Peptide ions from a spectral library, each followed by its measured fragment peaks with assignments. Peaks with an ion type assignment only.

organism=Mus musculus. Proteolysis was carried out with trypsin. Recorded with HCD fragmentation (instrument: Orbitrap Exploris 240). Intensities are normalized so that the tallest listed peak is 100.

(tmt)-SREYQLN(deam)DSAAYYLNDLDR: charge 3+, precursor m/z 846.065
<pre>
136.07 [100] [immonium Y]
175.12 [68] [y1]
230.17 [14] [intact tag]
343.16 [10] [LND internal]
403.22 [39] [y3]
447.23 [30] [b5 2+]
503.77 [11] [b6 2+]
561.28 [84] [b7 2+]
585.31 [28] [b3-NH3]
618.80 [45] [b8 2+]
632.29 [18] [y5]
662.31 [19] [b9 2+]
697.83 [20] [b10 2+]
733.35 [35] [b11 2+]
745.37 [29] [y6]
748.37 [20] [b4-NH3]
814.88 [12] [b12 2+]
876.43 [21] [b5-NH3]
893.45 [14] [b5]
908.43 [35] [y7]
1071.49 [27] [y8]
1142.53 [20] [y9]
1300.60 [26] [y11]
1415.62 [30] [y12]
1530.64 [10] [y13]
</pre>
Certainty: near certain

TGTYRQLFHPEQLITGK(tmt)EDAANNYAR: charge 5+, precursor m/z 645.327
<pre>
110.07 [40] [immonium H]
136.07 [13] [immonium Y]
159.07 [9] [b2]
175.12 [24] [y1]
227.10 [18] [PE internal]
230.17 [16] [intact tag]
246.15 [19] [y2]
355.16 [52] [PEQ internal]
409.21 [19] [y3]
468.24 [11] [PEQL internal]
506.23 [7] [y4-NH3]
516.33 [11] [TGK(tmt) internal]
523.25 [31] [y4]
552.77 [28] [b9 2+]
601.30 [7] [b10 2+]
620.27 [10] [y5-NH3]
637.29 [31] [y5]
659.34 [21] [GK(tmt)ED internal]
665.82 [56] [b11 2+]
708.33 [14] [y6]
710.84 [11] [y11-NH3 2+]
719.35 [21] [y11 2+]
729.85 [100] [b12 2+]
761.37 [19] [y12-NH3 2+]
769.88 [67] [y12 2+]
779.37 [19] [y7]
786.39 [32] [b13 2+]
820.42 [12] [b7]
939.49 [14] [a8]
967.48 [44] [b8]
1076.54 [22] [a9]
1104.54 [88] [b9]
</pre>
Certainty: near certain